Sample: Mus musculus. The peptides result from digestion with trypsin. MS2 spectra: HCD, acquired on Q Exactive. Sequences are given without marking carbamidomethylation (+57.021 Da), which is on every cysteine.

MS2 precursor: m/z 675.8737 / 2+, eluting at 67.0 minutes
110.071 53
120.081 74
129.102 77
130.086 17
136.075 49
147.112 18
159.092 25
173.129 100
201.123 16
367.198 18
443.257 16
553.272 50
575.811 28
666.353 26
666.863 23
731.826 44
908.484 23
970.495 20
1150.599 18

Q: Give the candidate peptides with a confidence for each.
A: SLK[+114.0429]ELLWGYK
Posterior probability: 0.99

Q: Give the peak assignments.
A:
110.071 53 unassigned
120.081 74 unassigned
129.102 77 y1-H2O
130.086 17 y1-NH3
136.075 49 imm Y
147.112 18 y1
159.092 25 imm W
173.129 100 a2
201.123 16 b2
367.198 18 y3
443.257 16 b3
553.272 50 y4
575.811 28 y8^2+
666.353 26 y5
666.863 23 prec-H2O^2+
731.826 44 unassigned
908.484 23 y7
970.495 20 unassigned
1150.599 18 y8

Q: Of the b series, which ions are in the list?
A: b2 and b3.

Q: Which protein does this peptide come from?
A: Platelet glycoprotein 4 (Cd36, Q08857), residues 174 to 183.